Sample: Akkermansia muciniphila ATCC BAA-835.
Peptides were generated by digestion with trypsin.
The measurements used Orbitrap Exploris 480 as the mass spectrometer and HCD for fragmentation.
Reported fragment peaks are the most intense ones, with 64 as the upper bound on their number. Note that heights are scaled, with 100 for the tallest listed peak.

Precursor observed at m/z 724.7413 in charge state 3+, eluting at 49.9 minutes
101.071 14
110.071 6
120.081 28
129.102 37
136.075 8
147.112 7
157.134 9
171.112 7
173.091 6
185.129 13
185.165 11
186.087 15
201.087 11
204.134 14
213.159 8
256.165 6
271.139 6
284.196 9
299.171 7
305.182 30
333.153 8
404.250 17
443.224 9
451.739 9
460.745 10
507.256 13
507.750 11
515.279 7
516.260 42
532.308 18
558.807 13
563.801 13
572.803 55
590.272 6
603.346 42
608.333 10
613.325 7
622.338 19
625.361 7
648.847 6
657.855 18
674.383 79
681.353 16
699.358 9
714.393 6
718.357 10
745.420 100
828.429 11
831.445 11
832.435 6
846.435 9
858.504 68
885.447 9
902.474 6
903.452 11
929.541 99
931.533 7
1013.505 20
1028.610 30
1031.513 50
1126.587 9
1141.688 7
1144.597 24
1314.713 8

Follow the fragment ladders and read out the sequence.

The precursor sits at m/z 724.7413 with charge 3+, so the neutral mass is 2171.202 Da.

y ions in order from the C-terminus, measured from water plus a proton (19.018):
y1 147.112: +128.094 = K
y2 204.134: +57.022 = G
y3 305.182: +101.048 = T
y4 404.250: +99.068 = V
y5 532.308: +128.058 = Q
y6 603.346: +71.038 = A
y7 674.383: +71.037 = A
y8 745.420: +71.037 = A
y9 858.504: +113.084 = L/I
y10 929.541: +71.037 = A
y11 1028.610: +99.069 = V
y12 1141.688: +113.078 = L/I
From the last y ion up to MH+: 1030.52 = unidentified residues

The b-ion series, read from the N-terminus, with a start of 1.007 (one proton):
b2 201.087: +200.080 = maybe A + E, or C + P; order not shown
b 846.435: +645.348 = unidentified residues
b 903.452: +57.017 = G
b 1031.513: +128.061 = Q
b 1144.597: +113.084 = L/I
b 1314.713: +170.116 = maybe A + V, or G + L/I; order not shown

The steps fix <gap 200.080><gap 645.348>GQLVALAAAQVTGK, where a mass stands for residues that they leave open. L stands for leucine or isoleucine, which have the same mass.

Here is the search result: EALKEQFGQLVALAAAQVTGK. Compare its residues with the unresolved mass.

EA weighs 200.080, for the gap of 200.080.
LKEQF weighs 645.349, for the gap of 645.348.
Total: 2171.195 Da calculated, 2171.202 Da from the precursor.

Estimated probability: 99%
Fragment matches: 147.112 y(1), 204.134 y(2), 305.182 y(3), 404.250 y(4), 532.308 y(5), 603.346 y(6), 674.383 y(7), 745.420 y(8), 858.504 y(9), 929.541 y(10), 1028.610 y(11), 1141.688 y(12), 201.087 b(2), 846.435 b(7), 903.452 b(8), 1031.513 b(9), 516.260 b(9) 2+, 1144.597 b(10), 572.803 b(10) 2+, 622.338 b(11) 2+, 1314.713 b(12), 657.855 b(12) 2+, 714.393 b(13) 2+, 129.102 y(1)-H2O, 515.279 y(5)-NH3, 681.353 b(6)-H2O, 828.429 b(7)-H2O, 885.447 b(8)-H2O, 443.224 b(8)-H2O 2+, 1013.505 b(9)-H2O, 507.256 b(9)-H2O 2+, 507.750 b(9)-NH3 2+, 1126.587 b(10)-H2O, 563.801 b(10)-H2O 2+, 648.847 b(12)-H2O 2+, 173.091 a(2), 157.134 int. AL-CO, 171.112 int. VA, 185.129 int. AL, 185.165 int. LV-CO, 186.087 int. GQ, 213.159 int. LV, 256.165 int. ALA, 271.139 int. AAQ, 284.196 int. LVA, 299.171 int. GQL, 333.153 int. QFG, 101.071 immonium Q, 120.081 immonium F